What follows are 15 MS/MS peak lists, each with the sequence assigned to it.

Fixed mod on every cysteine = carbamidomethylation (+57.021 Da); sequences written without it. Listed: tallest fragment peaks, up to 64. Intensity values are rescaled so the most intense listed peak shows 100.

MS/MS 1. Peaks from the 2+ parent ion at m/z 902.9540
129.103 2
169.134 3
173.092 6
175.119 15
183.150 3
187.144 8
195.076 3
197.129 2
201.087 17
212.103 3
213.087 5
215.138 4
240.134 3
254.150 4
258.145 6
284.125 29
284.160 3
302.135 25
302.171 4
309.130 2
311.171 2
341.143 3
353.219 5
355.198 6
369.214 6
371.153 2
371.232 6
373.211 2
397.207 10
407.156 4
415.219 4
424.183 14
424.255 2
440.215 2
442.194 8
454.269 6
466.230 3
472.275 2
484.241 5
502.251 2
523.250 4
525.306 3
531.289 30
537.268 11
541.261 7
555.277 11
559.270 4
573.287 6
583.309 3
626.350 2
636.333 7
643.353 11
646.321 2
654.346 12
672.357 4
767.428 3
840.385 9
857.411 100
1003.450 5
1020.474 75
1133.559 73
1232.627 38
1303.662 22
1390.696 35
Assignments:
  175.119 y1
  531.289 y4
  646.321 y5
  857.411 y7
  1020.474 y8
  1133.559 y9
  1232.627 y10
  1303.662 y11
  1390.696 y12
  201.087 b2
  302.135 b3
  415.219 b4
  502.251 b5
  573.287 b6
  672.357 b7
  840.385 y7-NH3
  1003.450 y8-NH3
  284.125 b3-H2O
  397.207 b4-H2O
  484.241 b5-H2O
  555.277 b6-H2O
  654.346 b7-H2O
  767.428 b8-H2O
  173.092 a2
  187.144 int TI-CO
  197.129 int TI-H2O
  212.103 int PN
  215.138 int TI
  240.134 int SAV-H2O
  258.145 int SAV
  284.160 int TIS-H2O
  302.171 int TIS
  371.232 int ISAV
  373.211 int TISA
Potential peptides:
1. AETISAVLYPNDNLER | 99%

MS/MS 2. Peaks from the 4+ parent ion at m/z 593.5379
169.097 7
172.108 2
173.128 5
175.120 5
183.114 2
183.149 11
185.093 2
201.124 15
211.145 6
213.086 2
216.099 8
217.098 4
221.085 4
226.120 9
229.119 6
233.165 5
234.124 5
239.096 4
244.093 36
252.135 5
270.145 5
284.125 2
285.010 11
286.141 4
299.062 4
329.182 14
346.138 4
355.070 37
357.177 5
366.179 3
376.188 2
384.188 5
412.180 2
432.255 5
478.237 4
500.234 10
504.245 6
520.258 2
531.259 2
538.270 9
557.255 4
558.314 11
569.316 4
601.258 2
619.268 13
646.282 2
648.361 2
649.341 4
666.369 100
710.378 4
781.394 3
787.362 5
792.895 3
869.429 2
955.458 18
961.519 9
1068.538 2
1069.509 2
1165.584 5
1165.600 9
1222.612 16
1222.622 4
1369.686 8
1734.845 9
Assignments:
  432.255 y3
  569.316 y4
  666.369 y5
  781.394 y6
  955.458 y8
  478.237 y8^2+
  1068.538 y9
  1165.600 y10
  1222.622 y11
  1369.686 y12
  792.895 y14^2+
  244.093 b3
  357.177 b4
  504.245 b5
  619.268 b6
  787.362 b8
  648.361 y5-H2O
  649.341 y5-NH3
  1734.845 y16-H2O
  601.258 b6-H2O
  216.099 a3
  329.182 a4
  169.097 int PA
  173.128 int LS-CO
  183.114 int LS-H2O
  183.149 int PL-CO
  185.093 int DP-CO
  201.124 int LS
  211.145 int PL
  213.086 int DP
  229.119 int DL
  252.135 int PAT-H2O
  270.145 int PAT
  284.125 int DPA
  286.141 int GDL
  376.188 int DLF
  384.188 int PATN
  500.234 int PLSSD
  531.259 int PATNF
Potential peptides:
1. AGDLFDPATNFGPLSSDPHREK | 99%

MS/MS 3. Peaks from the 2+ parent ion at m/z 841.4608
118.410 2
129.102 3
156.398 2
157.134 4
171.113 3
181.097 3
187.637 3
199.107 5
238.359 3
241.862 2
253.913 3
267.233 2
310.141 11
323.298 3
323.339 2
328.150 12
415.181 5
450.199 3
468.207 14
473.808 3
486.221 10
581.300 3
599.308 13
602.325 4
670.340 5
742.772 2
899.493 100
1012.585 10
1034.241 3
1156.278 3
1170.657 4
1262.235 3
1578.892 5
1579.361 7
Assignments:
  602.325 y6
  899.493 y9
  1012.585 y10
  1170.657 y12
  599.308 b6
  670.340 b7
  581.300 b6-H2O
  157.134 a2
  171.113 int PT-CO
  181.097 int PT-H2O
  199.107 int PT
  310.141 int PTE-H2O
  328.150 int PTE
  415.181 int PTES
  486.221 int PTESA
Potential peptides:
1. AIPTESAIPSLPSAATR | 90%

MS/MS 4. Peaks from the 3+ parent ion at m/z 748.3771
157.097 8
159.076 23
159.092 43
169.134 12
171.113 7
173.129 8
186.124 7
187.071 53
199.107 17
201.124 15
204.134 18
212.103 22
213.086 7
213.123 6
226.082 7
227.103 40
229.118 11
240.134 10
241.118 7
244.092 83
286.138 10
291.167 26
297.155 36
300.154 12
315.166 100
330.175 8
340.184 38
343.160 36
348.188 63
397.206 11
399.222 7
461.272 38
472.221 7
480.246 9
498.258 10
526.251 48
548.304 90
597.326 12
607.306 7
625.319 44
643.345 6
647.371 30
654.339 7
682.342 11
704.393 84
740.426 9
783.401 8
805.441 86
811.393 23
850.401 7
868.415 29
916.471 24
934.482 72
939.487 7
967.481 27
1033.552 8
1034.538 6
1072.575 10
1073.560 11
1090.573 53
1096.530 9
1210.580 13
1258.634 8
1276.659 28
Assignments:
  204.134 y2
  291.167 y3
  348.188 y4
  461.272 y5
  548.304 y6
  647.371 y7
  704.393 y8
  805.441 y9
  934.482 y10
  1033.552 y11
  1090.573 y12
  1276.659 y13
  187.071 b2
  244.092 b3
  343.160 b4
  682.342 b7
  967.481 b10
  1210.580 b12
  186.124 y2-H2O
  330.175 y4-H2O
  916.471 y10-H2O
  1258.634 y13-H2O
  226.082 b3-H2O
  850.401 b9-H2O
  159.076 a2
  315.166 a4
  157.097 int GV
  171.113 int LG
  173.129 int SL-CO
  199.107 int PE-CO
  201.124 int SL
  227.103 int PE
  229.118 int EV
  286.138 int EGV
  300.154 int ELG
  340.184 int PEL
  397.206 int PELG
  399.222 int LGEV
  472.221 int GEVW
  526.251 int PELGE
  625.319 int PELGEV
  159.092 W immonium
Potential peptides:
1. GEGVPELGEVWGVETGVSLGSGK | 99%

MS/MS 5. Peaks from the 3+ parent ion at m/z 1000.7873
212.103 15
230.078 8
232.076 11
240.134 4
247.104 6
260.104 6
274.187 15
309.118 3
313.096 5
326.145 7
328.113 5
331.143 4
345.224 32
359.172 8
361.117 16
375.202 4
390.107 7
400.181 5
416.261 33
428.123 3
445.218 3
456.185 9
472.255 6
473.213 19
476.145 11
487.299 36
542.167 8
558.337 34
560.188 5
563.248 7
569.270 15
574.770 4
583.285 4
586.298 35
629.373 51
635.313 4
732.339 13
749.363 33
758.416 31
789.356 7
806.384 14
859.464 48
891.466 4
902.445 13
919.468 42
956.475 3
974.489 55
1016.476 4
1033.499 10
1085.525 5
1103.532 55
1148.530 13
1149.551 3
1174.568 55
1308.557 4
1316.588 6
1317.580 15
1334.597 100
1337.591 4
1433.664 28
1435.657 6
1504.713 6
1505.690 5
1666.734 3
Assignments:
  274.187 y2
  345.224 y3
  416.261 y4
  487.299 y5
  558.337 y6
  629.373 y7
  758.416 y8
  859.464 y9
  974.489 y10
  1103.532 y11
  1174.568 y12
  1334.597 y13
  1433.664 y14
  1504.713 y15
  212.103 b2
  326.145 b3
  473.213 b4
  586.298 b5
  749.363 b6
  806.384 b7
  919.468 b8
  1033.499 b9
  1148.530 b10
  1308.557 b11
  956.475 y10-H2O
  1085.525 y11-H2O
  1316.588 y13-H2O
  1317.580 y13-NH3
  309.118 b3-NH3
  456.185 b4-NH3
  569.270 b5-NH3
  732.339 b6-NH3
  789.356 b7-NH3
  902.445 b8-NH3
  1016.476 b9-NH3
  445.218 a4
  891.466 a8
  230.078 int ND
  232.076 int CA
  260.104 int VC
  331.143 int AVC
  359.172 int PNF
  361.117 int CAE
  375.202 int NFL
  390.107 int NDC
  400.181 int GIND
  472.255 int PNFL
  476.145 int CAED
Potential peptides:
1. NPNFLYGINDCSTAVCAEDTEAAAAAVR | 99%

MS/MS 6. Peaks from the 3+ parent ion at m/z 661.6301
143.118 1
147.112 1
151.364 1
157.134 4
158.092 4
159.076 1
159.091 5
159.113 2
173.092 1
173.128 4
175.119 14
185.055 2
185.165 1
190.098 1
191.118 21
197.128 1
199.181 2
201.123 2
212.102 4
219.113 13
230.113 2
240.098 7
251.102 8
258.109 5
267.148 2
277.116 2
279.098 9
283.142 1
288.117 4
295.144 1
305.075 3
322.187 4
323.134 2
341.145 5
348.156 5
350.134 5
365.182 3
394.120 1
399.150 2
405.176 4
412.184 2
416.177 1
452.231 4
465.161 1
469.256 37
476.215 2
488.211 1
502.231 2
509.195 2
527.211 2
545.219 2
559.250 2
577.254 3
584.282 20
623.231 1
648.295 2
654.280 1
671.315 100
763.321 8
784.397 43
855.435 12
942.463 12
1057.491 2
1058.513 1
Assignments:
  175.119 y1
  322.187 y2
  469.256 y3
  584.282 y4
  671.315 y5
  784.397 y6
  855.435 y7
  942.463 y8
  1057.491 y9
  219.113 b2
  348.156 b3
  476.215 b4
  577.254 b5
  648.295 b6
  763.321 b7
  158.092 y1-NH3
  452.231 y3-NH3
  654.280 y5-NH3
  559.250 b5-H2O
  191.118 a2
  159.076 int SA
  173.092 int TA
  173.128 int IS-CO
  201.123 int IS
  212.102 int QT-H2O
  230.113 int QT
  240.098 int EQ-H2O
  251.102 int DY-CO
  258.109 int EQ
  267.148 int FF-CO
  277.116 int FE
  279.098 int DY
  288.117 int TAD
  295.144 int FF
  350.134 int ADY
  405.176 int FEQ
  416.177 int QTAD
  465.161 int ADYD
Potential peptides:
1. AFEQTADYDSAISDFFR | 99%

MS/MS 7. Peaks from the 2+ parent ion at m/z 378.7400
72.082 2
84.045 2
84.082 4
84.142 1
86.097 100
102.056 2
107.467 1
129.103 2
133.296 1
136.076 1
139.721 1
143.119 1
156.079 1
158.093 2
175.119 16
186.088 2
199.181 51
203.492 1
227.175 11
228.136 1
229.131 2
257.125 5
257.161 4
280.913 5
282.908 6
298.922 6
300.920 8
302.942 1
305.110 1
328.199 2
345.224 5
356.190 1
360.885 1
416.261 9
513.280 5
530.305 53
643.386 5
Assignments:
  175.119 y1
  345.224 y3
  416.261 y4
  530.305 y5
  643.386 y6
  227.175 b2
  158.093 y1-NH3
  257.161 y2-NH3
  328.199 y3-NH3
  513.280 y5-NH3
  199.181 a2
  186.088 int NA
  228.136 int LN
  257.125 int NAA
  356.190 int NAAV
  72.082 V immonium
  86.097 L/I immonium
Potential peptides:
1. LLNAAVR | 99%

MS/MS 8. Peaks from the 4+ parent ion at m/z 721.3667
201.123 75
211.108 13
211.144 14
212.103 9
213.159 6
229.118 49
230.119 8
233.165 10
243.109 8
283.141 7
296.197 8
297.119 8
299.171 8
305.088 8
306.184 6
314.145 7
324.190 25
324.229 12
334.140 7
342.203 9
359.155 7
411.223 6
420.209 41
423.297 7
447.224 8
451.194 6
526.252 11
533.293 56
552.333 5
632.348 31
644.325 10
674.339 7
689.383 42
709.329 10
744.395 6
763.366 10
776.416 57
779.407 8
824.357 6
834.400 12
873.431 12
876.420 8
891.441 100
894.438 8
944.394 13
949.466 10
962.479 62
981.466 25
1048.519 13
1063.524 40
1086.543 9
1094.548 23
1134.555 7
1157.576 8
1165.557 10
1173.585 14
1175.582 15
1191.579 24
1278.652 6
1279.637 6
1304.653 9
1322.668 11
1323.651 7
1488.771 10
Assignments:
  420.209 y4
  533.293 y5
  689.383 y7
  776.416 y8
  891.441 y9
  962.479 y10
  1063.524 y11
  1134.555 y12
  1191.579 y13
  229.118 b2
  342.203 b3
  1175.582 b11
  1322.668 b12
  873.431 y9-H2O
  1173.585 y13-H2O
  211.108 b2-H2O
  324.190 b3-H2O
  411.223 b4-H2O
  526.252 b5-H2O
  1086.543 b10-H2O
  1157.576 b11-H2O
  1304.653 b12-H2O
  1488.771 b14-H2O
  201.123 a2
  213.159 int VI
  243.109 int NAG
  299.171 int IAN
  314.145 int ANAG
  334.140 int DAF
  359.155 int ATAD
  447.224 int IDAF
Potential peptides:
1. EVISDFGKIDAFIANAGATADSGVIDGTK | 90%

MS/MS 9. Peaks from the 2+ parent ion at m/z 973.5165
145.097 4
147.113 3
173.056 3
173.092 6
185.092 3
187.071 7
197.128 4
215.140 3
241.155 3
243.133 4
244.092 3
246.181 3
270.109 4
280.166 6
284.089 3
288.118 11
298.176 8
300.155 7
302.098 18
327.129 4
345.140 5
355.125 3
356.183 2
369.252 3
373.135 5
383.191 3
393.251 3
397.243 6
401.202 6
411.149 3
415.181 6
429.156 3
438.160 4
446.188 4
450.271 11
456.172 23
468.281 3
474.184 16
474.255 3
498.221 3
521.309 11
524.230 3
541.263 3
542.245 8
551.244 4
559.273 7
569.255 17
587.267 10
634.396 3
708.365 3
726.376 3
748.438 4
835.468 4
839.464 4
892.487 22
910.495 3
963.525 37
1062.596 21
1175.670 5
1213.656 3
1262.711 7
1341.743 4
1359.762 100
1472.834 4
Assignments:
  147.113 y1
  246.181 y2
  393.251 y3
  450.271 y4
  521.309 y5
  634.396 y6
  748.438 y7
  835.468 y8
  892.487 y9
  963.525 y10
  1062.596 y11
  1175.670 y12
  1262.711 y13
  1359.762 y14
  1472.834 y15
  173.092 b2
  288.118 b3
  345.140 b4
  474.184 b5
  587.267 b6
  1341.743 y14-H2O
  270.109 b3-H2O
  327.129 b4-H2O
  456.172 b5-H2O
  569.255 b6-H2O
  145.097 a2
  446.188 a5
  559.273 a6
  173.056 int DG
  185.092 int PS
  187.071 int AD
  215.140 int EL-CO
  243.133 int EL
  244.092 int ADG
  280.166 int LPS-H2O
  284.089 int DGE-H2O
  298.176 int LPS
  300.155 int GEL
  302.098 int DGE
  373.135 int ADGE
  397.243 int PSLV
  415.181 int DGEL
  468.281 int PSLVA
Potential peptides:
1. TADGELPSLVAGSNIAGFVK | 99%

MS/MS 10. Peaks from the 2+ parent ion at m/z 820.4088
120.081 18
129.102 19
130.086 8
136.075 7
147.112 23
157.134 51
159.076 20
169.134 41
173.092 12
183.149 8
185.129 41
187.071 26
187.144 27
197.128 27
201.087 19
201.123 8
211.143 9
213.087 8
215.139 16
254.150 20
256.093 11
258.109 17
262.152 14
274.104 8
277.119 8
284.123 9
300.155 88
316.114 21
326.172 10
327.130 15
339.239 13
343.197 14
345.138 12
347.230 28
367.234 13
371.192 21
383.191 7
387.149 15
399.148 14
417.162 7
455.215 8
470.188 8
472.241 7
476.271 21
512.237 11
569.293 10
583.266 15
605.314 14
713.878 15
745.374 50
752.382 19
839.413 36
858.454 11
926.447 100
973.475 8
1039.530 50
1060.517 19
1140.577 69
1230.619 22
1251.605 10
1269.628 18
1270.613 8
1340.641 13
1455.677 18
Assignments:
  147.112 y1
  347.230 y3
  476.271 y4
  605.314 y5
  752.382 y6
  839.413 y7
  926.447 y8
  1039.530 y9
  1140.577 y10
  1269.628 y11
  1455.677 y13
  185.129 b2
  300.155 b3
  371.192 b4
  129.102 y1-H2O
  130.086 y1-NH3
  455.215 y8-NH3^2+
  1251.605 y11-H2O
  157.134 a2
  343.197 a4
  159.076 int AD-CO
  173.092 int AE-CO
  187.071 int AD
  187.144 int TL-CO
  197.128 int TL-H2O
  201.087 int AE
  201.123 int LS
  215.139 int TL
  258.109 int ADA
  277.119 int FE
  316.114 int DAE
  387.149 int ADAE
  417.162 int DAET
  120.081 F immonium
Potential peptides:
1. LADAETLSSFEESIK | 99%

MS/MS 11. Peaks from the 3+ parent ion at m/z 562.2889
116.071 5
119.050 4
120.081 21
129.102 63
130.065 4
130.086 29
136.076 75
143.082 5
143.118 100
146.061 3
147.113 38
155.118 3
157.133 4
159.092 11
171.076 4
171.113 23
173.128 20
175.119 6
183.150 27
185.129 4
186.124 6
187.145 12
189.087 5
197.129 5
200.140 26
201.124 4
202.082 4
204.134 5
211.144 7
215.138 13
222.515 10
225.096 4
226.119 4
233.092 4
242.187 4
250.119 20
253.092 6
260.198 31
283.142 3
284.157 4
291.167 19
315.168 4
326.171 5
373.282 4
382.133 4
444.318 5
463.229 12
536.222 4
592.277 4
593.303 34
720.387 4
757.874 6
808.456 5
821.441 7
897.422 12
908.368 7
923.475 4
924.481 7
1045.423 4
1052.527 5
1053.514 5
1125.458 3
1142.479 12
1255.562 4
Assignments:
  147.113 y1
  260.198 y2
  373.282 y3
  187.145 y3^2+
  444.318 y4
  808.456 y7
  923.475 y8
  1052.527 y9
  757.874 y13^2+
  171.113 b2
  129.102 y1-H2O
  130.086 y1-NH3
  242.187 y2-H2O
  143.118 a2
  157.133 int AL-CO
  183.150 int PL-CO
  185.129 int AL
  197.129 int VP
  202.082 int SN
  211.144 int PL
  253.092 int DH
  326.171 int PLD
  382.133 int DHE
  463.229 int PLDH
  592.277 int PLDHE
  136.076 Y immonium
Potential peptides:
1. AVPLDHEDSNYALLK | 99%

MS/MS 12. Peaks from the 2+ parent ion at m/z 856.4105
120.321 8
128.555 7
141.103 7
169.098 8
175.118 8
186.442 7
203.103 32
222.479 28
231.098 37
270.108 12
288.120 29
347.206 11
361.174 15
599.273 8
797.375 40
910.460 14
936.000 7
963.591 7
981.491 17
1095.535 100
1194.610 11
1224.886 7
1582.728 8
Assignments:
  175.118 y1
  347.206 y3
  797.375 y7
  910.460 y8
  981.491 y9
  1095.535 y10
  1194.610 y11
  231.098 b2
  288.120 b3
  270.108 b3-H2O
  599.273 b6-H2O
  203.103 a2
Potential peptides:
1. TEGETVNALSYAEATR | 99%

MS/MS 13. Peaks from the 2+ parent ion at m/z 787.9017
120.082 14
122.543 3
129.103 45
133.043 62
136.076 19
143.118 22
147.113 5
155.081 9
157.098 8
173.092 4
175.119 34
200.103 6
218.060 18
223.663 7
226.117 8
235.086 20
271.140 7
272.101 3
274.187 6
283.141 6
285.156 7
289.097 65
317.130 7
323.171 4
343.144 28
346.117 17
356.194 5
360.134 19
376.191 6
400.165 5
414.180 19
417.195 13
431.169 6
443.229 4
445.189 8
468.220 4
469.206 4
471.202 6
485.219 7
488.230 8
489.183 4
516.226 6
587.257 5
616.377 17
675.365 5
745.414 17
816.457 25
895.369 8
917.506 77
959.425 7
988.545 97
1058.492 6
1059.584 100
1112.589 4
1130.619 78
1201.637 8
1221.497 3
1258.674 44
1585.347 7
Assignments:
  175.119 y1
  274.187 y2
  616.377 y5
  745.414 y6
  816.457 y7
  917.506 y8
  988.545 y9
  1059.584 y10
  1130.619 y11
  1201.637 y12
  1258.674 y13
  157.098 b2
  317.130 b3
  445.189 b5
  516.226 b6
  587.257 b7
  959.425 b11
  1112.589 y11-H2O
  129.103 a2
  488.230 a6
  155.081 int AT-H2O
  173.092 int AT
  200.103 int GAA
  218.060 int CG
  271.140 int GAAA
  285.156 int AAAA
  289.097 int CGA
  360.134 int CGAA
  133.043 C(cam) immonium
Potential peptides:
1. GVCGAAAATAETQLVR | 99%

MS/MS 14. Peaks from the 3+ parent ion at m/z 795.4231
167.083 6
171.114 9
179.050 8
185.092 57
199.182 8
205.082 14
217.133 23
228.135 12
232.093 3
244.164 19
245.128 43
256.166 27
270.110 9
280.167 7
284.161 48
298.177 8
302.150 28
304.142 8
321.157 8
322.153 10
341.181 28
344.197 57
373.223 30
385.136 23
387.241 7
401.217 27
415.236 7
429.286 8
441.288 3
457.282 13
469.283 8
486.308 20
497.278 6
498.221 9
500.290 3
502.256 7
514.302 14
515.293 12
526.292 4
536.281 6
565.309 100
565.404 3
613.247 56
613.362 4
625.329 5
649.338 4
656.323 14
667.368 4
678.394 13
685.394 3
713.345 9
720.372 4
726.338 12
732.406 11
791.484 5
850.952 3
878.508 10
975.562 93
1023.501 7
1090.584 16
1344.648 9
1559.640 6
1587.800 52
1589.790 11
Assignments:
  244.164 y2
  565.309 y5
  678.394 y6
  791.484 y7
  878.508 y8
  975.562 y9
  1090.584 y10
  1587.800 y15
  850.952 y16^2+
  185.092 b2
  284.161 b3
  341.181 b4
  387.241 y7-H2O^2+
  167.083 b2-H2O
  256.166 a3
  171.114 int AV
  217.133 int PF-CO
  228.135 int AVG
  245.128 int PF
  270.110 int PGD
  280.167 int PSL-H2O
  298.177 int PSL
  302.150 int GPF
  304.142 int PSH-H2O
  322.153 int PSH
  344.197 int PFV
  385.136 int PGDD
  401.217 int VGPF
  457.282 int PFVL
  498.221 int PGDDI
  613.247 int PGDDID
Potential peptides:
1. [+42.0106]-AAVGPFVLPGDDIDPSLIPSHPK | 99%

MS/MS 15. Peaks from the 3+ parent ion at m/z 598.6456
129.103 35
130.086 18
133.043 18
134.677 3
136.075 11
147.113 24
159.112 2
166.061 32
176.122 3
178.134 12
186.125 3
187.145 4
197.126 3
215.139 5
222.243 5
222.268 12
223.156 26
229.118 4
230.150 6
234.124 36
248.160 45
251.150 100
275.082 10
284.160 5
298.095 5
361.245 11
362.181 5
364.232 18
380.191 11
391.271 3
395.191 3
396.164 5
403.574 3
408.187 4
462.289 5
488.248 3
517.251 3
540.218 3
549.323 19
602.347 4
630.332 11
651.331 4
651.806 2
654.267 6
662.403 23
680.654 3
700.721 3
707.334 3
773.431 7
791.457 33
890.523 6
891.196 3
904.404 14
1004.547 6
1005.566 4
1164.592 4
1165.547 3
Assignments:
  147.113 y1
  248.160 y2
  361.245 y3
  462.289 y4
  549.323 y5
  662.403 y6
  791.457 y7
  890.523 y8
  1004.547 y9
  1164.592 y10
  651.331 y11^2+
  251.150 b2
  364.232 b3
  630.332 b5
  904.404 b7
  129.103 y1-H2O
  130.086 y1-NH3
  230.150 y2-H2O
  773.431 y7-H2O
  707.334 y12-NH3^2+
  223.156 a2
  187.145 int TL-CO
  215.139 int TL
  229.118 int VE
  275.082 int CN
  298.095 int HC
  362.181 int HLE-H2O
  380.191 int HLE
  517.251 int HLEH
  133.043 C(cam) immonium
Potential peptides:
1. LHLEHCNVELSTLTK | 99%

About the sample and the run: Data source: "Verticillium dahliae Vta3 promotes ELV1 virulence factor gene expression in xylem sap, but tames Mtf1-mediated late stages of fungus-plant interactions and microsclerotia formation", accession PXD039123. Species: Verticillium dahliae JR2. Enzymatic digestion was performed using trypsin. MS instrument: Q Exactive HF. Fragment peaks have been charge-reduced to 1+ wherever their charge could be determined.